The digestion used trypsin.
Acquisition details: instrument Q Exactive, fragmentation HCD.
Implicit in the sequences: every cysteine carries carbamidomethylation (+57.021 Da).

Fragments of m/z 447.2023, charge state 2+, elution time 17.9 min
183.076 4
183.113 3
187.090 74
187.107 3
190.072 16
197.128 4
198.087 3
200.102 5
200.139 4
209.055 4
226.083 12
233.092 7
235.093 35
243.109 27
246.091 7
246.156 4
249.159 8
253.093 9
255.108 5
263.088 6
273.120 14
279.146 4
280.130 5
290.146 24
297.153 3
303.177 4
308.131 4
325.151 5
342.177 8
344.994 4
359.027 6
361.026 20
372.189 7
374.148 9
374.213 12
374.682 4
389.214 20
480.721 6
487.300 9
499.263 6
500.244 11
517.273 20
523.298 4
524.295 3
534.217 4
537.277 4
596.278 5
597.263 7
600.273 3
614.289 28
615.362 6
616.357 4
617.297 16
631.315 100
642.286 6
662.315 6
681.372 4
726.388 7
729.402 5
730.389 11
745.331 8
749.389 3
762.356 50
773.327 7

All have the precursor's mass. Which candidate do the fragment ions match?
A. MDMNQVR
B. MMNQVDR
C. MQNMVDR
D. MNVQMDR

The answer is MMNQVDR, option B.

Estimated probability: 99%
Matched peaks: 235.093 -> a(2), 243.109 -> int(NQ), 246.091 -> int(MN), 263.088 -> b(2), 273.120 -> y(2)-NH3, 290.146 -> y(2), 342.177 -> int(NQV), 372.189 -> y(3)-NH3, 374.148 -> int(MNQ), 389.214 -> y(3), 499.263 -> y(4)-H2O, 500.244 -> y(4)-NH3, 517.273 -> y(4), 614.289 -> y(5)-NH3, 631.315 -> y(5), 745.331 -> y(6)-NH3, 762.356 -> y(6)